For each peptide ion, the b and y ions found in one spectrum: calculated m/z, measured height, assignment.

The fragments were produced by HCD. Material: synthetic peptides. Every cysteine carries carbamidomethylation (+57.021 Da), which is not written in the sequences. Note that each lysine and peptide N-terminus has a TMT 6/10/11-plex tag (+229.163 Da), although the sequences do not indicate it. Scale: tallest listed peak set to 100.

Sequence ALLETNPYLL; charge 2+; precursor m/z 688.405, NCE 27
```
871.51 <100> "b_6+"
505.30 <16> "y_4+"
1131.62 <16> "b_8+"
245.19 <14> "y_2+"
656.42 <14> "b_4+"
757.47 <10> "b_5+"
527.38 <5> "b_3+"
414.29 <1> "b_2+"
```

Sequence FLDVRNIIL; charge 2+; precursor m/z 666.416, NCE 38
```
605.35 <100> "b_3+"
727.48 <89> "y_6+"
487.78 <18> "b_6++"
377.24 <15> "b_1+"
544.33 <15> "b_7++"
430.76 <12> "b_5++"
600.87 <12> "b_8++"
490.32 <10> "b_2+"
704.42 <9> "b_4+"
245.19 <5> "y_2+"
842.51 <5> "y_7+"
955.59 <5> "y_8+"
628.41 <3> "y_5+"
132.10 <1> "y_1+"
```

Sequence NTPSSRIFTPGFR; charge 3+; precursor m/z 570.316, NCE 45
```
175.12 <100> "y_1+"
445.26 <77> "b_2+"
476.26 <55> "y_4+"
344.21 <39> "b_1+"
724.38 <39> "y_6+"
837.46 <28> "y_7+"
436.74 <23> "b_6++"
629.35 <19> "b_4+"
577.31 <17> "y_5+"
716.38 <12> "b_5+"
379.21 <10> "y_3+"
617.34 <9> "b_9++"
566.82 <8> "b_8++"
322.19 <7> "y_2+"
694.38 <6> "b_11++"
632.84 <5> "y_11++"
238.63 <4> "y_4++"
493.29 <4> "b_7++"
767.91 <3> "b_12++"
289.16 <2> "y_5++"
540.80 <2> "y_9++"
872.48 <2> "b_6+"
985.56 <2> "b_7+"
584.32 <1> "y_10++"
```

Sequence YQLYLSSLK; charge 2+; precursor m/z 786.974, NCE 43
```
521.29 <100> "b_2+"
393.23 <85> "b_1+"
376.28 <61> "y_1+"
634.38 <47> "b_3+"
797.44 <33> "b_4+"
663.42 <25> "y_4+"
576.39 <19> "y_3+"
489.36 <17> "y_2+"
776.51 <16> "y_5+"
910.52 <11> "b_5+"
939.57 <10> "y_6+"
997.56 <6> "b_6+"
1052.66 <4> "y_7+"
1084.59 <2> "b_7+"
1180.71 <2> "y_8+"
```

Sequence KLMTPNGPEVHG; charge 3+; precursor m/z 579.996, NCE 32
```
713.91 <100> "b_9++"
213.10 <61> "y_2+"
600.86 <46> "b_7++"
763.44 <28> "b_10++"
466.80 <23> "b_4++"
572.35 <20> "b_6++"
416.28 <11> "b_3++"
312.17 <9> "y_3+"
932.60 <9> "b_4+"
350.76 <6> "b_2++"
294.22 <5> "b_1++"
831.55 <5> "b_3+"
649.39 <4> "b_8++"
595.28 <3> "y_6+"
806.38 <3> "y_8+"
515.33 <2> "b_5++"
1143.70 <2> "b_6+"
1200.72 <2> "b_7+"
403.69 <1> "y_8++"
538.26 <1> "y_5+"
907.43 <1> "y_9+"
```

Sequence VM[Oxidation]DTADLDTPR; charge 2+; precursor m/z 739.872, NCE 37
```
373.22 <100> "y_3+"
601.33 <60> "y_5+"
329.24 <38> "b_1+"
888.44 <30> "y_8+"
272.17 <29> "y_2+"
175.12 <28> "y_1+"
878.41 <15> "b_6+"
787.39 <11> "y_7+"
1106.52 <11> "b_8+"
591.30 <9> "b_3+"
1003.47 <8> "y_9+"
488.25 <4> "y_4+"
476.27 <3> "b_2+"
692.35 <3> "b_4+"
716.36 <3> "y_6+"
763.39 <3> "b_5+"
991.50 <2> "b_7+"
1150.50 <2> "y_10+"
1207.57 <2> "b_9+"
```

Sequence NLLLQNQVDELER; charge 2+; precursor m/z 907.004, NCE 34
```
546.29 <100> "y_4+"
570.38 <100> "b_3+"
457.30 <82> "b_2+"
344.21 <67> "b_1+"
683.47 <59> "b_4+"
175.12 <53> "y_1+"
1243.63 <51> "y_10+"
1356.71 <40> "y_11+"
811.52 <39> "b_5+"
1130.54 <32> "y_9+"
1267.72 <32> "b_9+"
417.25 <27> "y_3+"
1002.49 <26> "y_8+"
1469.80 <21> "y_12+"
1053.63 <19> "b_7+"
925.57 <15> "b_6+"
661.32 <12> "y_5+"
1396.76 <12> "b_10+"
760.38 <11> "y_6+"
888.44 <11> "y_7+"
1152.69 <11> "b_8+"
1638.89 <10> "b_12+"
304.16 <5> "y_2+"
1509.85 <5> "b_11+"
```

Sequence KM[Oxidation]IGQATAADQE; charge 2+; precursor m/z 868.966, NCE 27
```
731.41 <100> "b_10++"
795.44 <43> "b_11++"
673.90 <36> "b_9++"
638.38 <26> "b_8++"
602.86 <15> "b_7++"
552.34 <8> "b_6++"
276.12 <7> "y_2+"
391.15 <4> "y_3+"
533.22 <4> "y_5+"
587.43 <4> "b_1+"
634.27 <4> "y_6+"
1103.66 <4> "b_6+"
1204.71 <4> "b_7+"
462.18 <3> "y_4+"
1032.63 <3> "b_5+"
1275.75 <3> "b_8+"
1461.81 <3> "b_10+"
705.30 <2> "y_7+"
734.46 <2> "b_2+"
890.39 <2> "y_9+"
904.57 <2> "b_4+"
1346.79 <2> "b_9+"
```

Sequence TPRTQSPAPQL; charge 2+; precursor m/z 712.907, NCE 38
```
357.21 <100> "y_3+"
534.80 <45> "b_8++"
647.36 <40> "b_10++"
1068.60 <33> "b_8+"
331.22 <29> "b_1+"
583.33 <18> "b_9++"
1094.60 <17> "y_10+"
450.76 <16> "b_6++"
260.16 <15> "y_2+"
499.29 <10> "b_7++"
900.51 <7> "b_6+"
428.25 <6> "y_4+"
525.30 <6> "y_5+"
407.24 <5> "b_5++"
612.34 <3> "y_6+"
813.48 <3> "b_5+"
997.56 <3> "b_7+"
584.37 <2> "b_3+"
685.42 <2> "b_4+"
132.10 <1> "y_1+"
```

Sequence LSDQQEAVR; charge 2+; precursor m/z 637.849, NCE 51
```
545.31 <100> "b_3+"
175.12 <92> "y_1+"
343.25 <33> "b_1+"
673.37 <33> "b_4+"
345.22 <25> "y_3+"
430.29 <22> "b_2+"
730.38 <18> "y_6+"
801.43 <13> "b_5+"
274.19 <7> "y_2+"
474.27 <5> "y_4+"
602.33 <4> "y_5+"
930.47 <4> "b_6+"
932.44 <4> "y_8+"
845.41 <2> "y_7+"
1001.51 <2> "b_7+"
```

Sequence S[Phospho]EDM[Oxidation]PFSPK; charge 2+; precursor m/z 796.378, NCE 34
```
473.33 <100> "y_2+"
804.48 <30> "y_5+"
560.36 <29> "y_3+"
641.24 <25> "b_3+"
376.28 <19> "y_1+"
397.17 <11> "b_1+"
707.43 <6> "y_4+"
526.21 <4> "b_2+"
788.27 <4> "b_4+"
951.52 <4> "y_6+"
402.74 <1> "y_5++"
598.30 <1> "y_8++"
```